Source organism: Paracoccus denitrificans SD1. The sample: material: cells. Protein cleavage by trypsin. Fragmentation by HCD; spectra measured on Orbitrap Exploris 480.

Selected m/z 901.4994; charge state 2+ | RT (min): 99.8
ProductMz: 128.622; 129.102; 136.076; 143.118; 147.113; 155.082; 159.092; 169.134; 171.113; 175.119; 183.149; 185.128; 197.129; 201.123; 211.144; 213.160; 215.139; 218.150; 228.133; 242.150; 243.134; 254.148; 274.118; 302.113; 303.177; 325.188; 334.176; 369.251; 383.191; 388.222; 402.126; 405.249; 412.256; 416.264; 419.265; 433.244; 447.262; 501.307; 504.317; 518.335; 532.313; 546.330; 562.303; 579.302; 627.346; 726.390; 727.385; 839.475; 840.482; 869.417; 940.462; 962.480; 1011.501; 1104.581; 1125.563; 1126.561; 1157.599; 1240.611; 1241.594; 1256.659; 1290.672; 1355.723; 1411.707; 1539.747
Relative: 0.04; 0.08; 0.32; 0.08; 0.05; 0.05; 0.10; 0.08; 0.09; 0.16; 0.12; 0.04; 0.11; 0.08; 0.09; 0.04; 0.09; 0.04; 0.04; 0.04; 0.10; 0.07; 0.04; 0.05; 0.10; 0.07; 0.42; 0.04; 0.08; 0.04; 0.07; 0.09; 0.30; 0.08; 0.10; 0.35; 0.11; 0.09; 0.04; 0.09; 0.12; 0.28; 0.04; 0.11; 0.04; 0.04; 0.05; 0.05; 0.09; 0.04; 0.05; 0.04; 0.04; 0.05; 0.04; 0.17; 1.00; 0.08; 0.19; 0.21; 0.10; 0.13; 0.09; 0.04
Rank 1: IGYLVVPAALNEAMAAAK
Match probability: 90%
PTMs: none
Chemical formula: C82H136N20O23S
Error: +1.9 ppm
Matched intensity: 55%
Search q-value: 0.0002
Organism: Paracoccus denitrificans
Observed mass: 1800.984 Da
Order taken from the database: I1-G2, P7-E12, A13-A16
Peaks accounted for: [(1157.599, "y12"), (334.176, "b3"), (433.244, "GYLV internal"), (136.076, "immonium Y"), (546.330, "b5"), (1256.659, "y13"), (1355.723, "y14"), (447.262, "b4"), (579.302, "y12(2+)"), (197.129, "VP internal"), (419.265, "a4"), (518.335, "a5"), (171.113, "b2"), (169.134, "VP-CO internal"), (201.123, "y2-NH3"), (129.102, "y1-H2O"), (143.118, "a2"), (147.113, "y1"), (228.133, "LN internal"), (726.390, "y15-NH3(2+)"), (185.128, "AL internal"), (213.160, "LV internal"), (218.150, "y2"), (562.303, "y6")]